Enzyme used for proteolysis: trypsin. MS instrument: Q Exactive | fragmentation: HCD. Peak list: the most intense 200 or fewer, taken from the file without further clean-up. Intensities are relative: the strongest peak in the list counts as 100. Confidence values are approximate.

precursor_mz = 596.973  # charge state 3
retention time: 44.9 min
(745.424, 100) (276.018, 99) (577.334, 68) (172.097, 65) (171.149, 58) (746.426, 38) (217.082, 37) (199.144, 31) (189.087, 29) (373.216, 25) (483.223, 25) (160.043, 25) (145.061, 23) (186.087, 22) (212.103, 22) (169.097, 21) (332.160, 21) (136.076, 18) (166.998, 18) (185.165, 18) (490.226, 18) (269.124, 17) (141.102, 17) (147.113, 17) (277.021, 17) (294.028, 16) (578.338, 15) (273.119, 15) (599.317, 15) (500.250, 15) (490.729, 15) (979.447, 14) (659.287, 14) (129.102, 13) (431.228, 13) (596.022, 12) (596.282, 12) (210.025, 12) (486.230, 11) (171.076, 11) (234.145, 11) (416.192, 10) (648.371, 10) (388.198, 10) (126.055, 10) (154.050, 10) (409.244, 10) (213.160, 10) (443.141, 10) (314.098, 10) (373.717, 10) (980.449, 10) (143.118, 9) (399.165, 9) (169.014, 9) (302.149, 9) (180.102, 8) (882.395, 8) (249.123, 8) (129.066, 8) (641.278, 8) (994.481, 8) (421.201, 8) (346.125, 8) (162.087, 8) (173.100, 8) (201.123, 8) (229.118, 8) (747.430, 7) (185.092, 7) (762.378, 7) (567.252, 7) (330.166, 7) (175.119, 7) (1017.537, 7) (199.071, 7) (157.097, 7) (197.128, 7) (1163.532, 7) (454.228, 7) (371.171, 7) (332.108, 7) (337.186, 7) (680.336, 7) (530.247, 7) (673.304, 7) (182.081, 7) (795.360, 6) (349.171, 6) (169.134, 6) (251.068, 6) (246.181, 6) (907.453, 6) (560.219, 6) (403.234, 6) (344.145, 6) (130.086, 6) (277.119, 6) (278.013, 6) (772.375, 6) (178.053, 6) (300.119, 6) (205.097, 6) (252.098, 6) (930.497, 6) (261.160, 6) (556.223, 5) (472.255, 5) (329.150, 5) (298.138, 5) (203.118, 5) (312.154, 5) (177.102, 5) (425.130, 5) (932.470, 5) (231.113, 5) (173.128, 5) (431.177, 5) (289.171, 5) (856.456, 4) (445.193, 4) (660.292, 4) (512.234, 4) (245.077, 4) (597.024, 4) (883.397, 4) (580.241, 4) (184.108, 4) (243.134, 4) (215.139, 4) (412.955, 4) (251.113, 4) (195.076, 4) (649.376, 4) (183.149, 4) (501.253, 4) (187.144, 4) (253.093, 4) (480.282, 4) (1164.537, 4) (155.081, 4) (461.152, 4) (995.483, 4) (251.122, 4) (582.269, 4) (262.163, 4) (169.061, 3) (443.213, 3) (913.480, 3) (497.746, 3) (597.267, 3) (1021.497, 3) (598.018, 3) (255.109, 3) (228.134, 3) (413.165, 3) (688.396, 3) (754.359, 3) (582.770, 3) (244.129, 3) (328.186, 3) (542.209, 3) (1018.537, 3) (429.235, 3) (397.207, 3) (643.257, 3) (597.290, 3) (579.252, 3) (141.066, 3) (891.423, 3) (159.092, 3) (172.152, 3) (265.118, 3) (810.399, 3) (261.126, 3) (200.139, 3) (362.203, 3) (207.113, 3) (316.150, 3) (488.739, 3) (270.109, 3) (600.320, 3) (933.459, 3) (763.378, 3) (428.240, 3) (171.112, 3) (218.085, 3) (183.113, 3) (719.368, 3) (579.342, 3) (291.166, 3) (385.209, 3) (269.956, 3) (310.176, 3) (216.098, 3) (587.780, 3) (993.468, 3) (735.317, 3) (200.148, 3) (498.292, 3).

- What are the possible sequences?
  VVEDSELSGQPAPAYVK
How sure: 99%

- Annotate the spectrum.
  - y1, 147.11
- y2, 246.18
- y3, 409.24
- y4, 480.28
- y5, 577.33
- y5 2+, 289.17
- y6, 648.37
- y7, 745.42
- y7 2+, 373.22
- y9, 930.50
- y10, 1017.54
- b2, 199.14
- b3, 328.19
- b4, 443.21
- b5, 530.25
- b6, 659.29
- b7, 772.38
- y1-H2O, 129.10
- y1-NH3, 130.09
- y8-NH3, 856.46
- y9-NH3, 913.48
- b3-H2O, 310.18
- b5-H2O, 512.23
- b6-H2O, 641.28
- b7-H2O, 754.36
- a2, 171.15
- internal-SGQ-H2O, 255.11
- internal-SGQ, 273.12
- internal-SEL-H2O, 312.15
- internal-EDS-H2O, 314.10
- internal-SEL, 330.17
- internal-EDS, 332.11
- internal-PAY, 332.16
- internal-PAPA, 337.19
- internal-VED, 344.15
- internal-VEDS, 431.18
- internal-PAYV, 431.23
- internal-DSEL, 445.19
- internal-EDSE, 461.15
- internal-PAPAY, 500.25
- internal-PAPAYV, 599.32
- immonium Y, 136.08
- a2 isotope, 172.15
- b2 isotope, 200.15
- y7 2+ isotope, 373.72
- internal-PAPAY isotope, 501.25
- y5 isotope, 578.34
- y5 2nd isotope, 579.34
- internal-PAPAYV isotope, 600.32
- y6 isotope, 649.38
- b6 isotope, 660.29
- y7 isotope, 746.43
- y7 2nd isotope, 747.43
- y10 isotope, 1018.54

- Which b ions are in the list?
  b2, b3, b4, b5, b6 and b7.